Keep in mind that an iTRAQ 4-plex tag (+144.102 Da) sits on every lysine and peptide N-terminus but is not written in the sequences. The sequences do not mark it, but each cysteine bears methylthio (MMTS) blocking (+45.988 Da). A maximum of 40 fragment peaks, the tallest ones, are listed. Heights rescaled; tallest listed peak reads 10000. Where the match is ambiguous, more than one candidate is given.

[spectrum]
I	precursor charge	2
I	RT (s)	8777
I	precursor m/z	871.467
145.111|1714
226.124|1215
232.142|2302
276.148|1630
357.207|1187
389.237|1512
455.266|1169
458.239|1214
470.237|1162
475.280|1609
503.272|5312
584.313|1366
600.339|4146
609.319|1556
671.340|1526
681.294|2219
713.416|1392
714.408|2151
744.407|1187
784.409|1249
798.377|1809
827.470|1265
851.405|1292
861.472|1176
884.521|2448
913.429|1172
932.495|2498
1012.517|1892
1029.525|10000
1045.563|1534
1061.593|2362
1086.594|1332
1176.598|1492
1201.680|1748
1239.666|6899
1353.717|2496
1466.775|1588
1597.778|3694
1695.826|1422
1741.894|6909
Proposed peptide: MLNPIPPIFEVDGR [99%]
Mods: only the fixed ones
Theoretical neutral mass: 1740.9355 Da
Share of listed intensity explained: 53%
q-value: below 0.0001
Residues the ladder does not order: P7-D12, G13-R14
Peak labels: y9 at 1029.525, y11 at 1239.666, b3 at 503.272, b4 at 600.339, y8 at 932.495, y12 at 1353.717, y2 at 232.142, y9-17 at 1012.517, cleaved tag at 145.111, b1 at 276.148, a3 at 475.280, y13 at 1466.775, b2 at 389.237, b5 at 713.416, PPIFE internal at 584.313, y8-17^2 at 458.239, PPIF internal at 455.266

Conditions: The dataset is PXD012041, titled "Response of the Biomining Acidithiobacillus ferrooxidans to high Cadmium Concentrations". Species sampled: Acidithiobacillus ferrooxidans ATCC 53993. Sample details: strain: ATCC 53993; material: cells; itraq mix: control (114), adapted to 100 mM CdSO4 (115), 60 min shock in 75 mM CdSO4 (116). The digesting enzyme was trypsin. What were the spectra measured on? TripleTOF 5600.